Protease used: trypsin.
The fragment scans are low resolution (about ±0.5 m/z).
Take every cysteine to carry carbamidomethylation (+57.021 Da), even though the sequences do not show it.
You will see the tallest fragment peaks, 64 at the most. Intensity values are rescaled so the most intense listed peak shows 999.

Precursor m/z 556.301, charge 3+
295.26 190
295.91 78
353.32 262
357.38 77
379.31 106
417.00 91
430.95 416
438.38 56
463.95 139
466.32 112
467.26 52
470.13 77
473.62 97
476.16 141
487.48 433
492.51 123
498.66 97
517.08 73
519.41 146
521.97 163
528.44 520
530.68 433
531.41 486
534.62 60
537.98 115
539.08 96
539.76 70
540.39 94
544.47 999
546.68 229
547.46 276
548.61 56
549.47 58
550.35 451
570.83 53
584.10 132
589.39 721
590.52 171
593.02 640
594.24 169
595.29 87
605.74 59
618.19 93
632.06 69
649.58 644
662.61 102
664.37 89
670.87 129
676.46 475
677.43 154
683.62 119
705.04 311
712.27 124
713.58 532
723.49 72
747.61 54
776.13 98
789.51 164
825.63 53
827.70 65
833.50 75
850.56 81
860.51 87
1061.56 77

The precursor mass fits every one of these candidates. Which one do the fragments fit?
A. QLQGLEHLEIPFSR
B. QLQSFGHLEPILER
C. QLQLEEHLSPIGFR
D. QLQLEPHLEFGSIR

Answer: C

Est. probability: 0.99
Ions assigned: y(3) 379.31 | y(4) 492.51 | y(5) 589.39 | y(5)^2 295.26 | y(6) 676.46 | y(7) 789.51 | y(8)^2 463.95 | y(9)^2 528.44 | y(10)^2 593.02 | y(11)^2 649.58 | y(12)^2 713.58 | y(12)^3 476.16 | b(9)^2 539.76 | b(4)-NH3 466.32 | b(6)-H2O 723.49 | b(7)-H2O 860.51 | b(7)-H2O^2 430.95 | b(8)-H2O^2 487.48 | b(9)-NH3 1061.56 | b(12)-H2O^2 664.37 | parent-H2O^3 550.35 | y(5) isotope 590.52 | y(6) isotope 677.43